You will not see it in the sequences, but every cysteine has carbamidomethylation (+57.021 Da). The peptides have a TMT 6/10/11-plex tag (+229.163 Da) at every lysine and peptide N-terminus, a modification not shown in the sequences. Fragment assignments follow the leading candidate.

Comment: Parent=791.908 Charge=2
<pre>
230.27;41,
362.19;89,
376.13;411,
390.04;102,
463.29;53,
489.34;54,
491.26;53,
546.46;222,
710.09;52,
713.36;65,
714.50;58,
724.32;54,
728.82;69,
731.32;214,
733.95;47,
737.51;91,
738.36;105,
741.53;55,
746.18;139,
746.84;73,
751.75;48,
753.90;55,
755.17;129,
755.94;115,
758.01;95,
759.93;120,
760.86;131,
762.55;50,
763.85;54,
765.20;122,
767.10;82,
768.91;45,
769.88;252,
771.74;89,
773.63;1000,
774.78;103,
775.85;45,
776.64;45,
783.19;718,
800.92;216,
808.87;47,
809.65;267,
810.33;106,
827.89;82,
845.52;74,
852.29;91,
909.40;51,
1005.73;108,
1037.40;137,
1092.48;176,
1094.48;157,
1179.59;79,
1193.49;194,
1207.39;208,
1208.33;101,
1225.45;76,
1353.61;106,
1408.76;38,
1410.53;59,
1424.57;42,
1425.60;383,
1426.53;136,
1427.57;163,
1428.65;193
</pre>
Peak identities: a1 (362.19) | y1 (376.13) | b1 (390.04) | a2 (463.29) | y2 (489.34) | b2 (491.26) | y3 (546.46) | a4 (710.09) | y5-H2O (713.36) | y5 (731.32) | b4 (738.36) | precursor-H2O++ (783.19) | y6 (845.52) | b5 (852.29) | b6 (909.40) | b7 (1037.40) | y8 (1092.48) | b8 (1094.48) | a9 (1179.59) | y9 (1193.49) | b9 (1207.39) | b9 isotope (1208.33)
Match: CTSCNGQGIK, probability 99%
Bond coverage: 8 of 9
Residues the ladder does not order: S3-C4

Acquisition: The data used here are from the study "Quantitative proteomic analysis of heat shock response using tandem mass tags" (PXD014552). The sample is from Saccharomyces cerevisiae. Yeast proteome changes during the heat shock response were quantified with TMT 2-plex labelling to assess the precision of peptide-level quantitation using multinotch MS3. Each labelled mix combines two conditions, was fractionated by basic-pH reversed-phase chromatography, and was analysed as a series of fractions; three such experiments were run. Sample conditions: run type: fraction series; method: TMT 2-plex, multinotch SPS-MS3, Orbitrap Fusion; fraction: super-fraction 2. The fragment scans are low resolution (about ±0.5 m/z).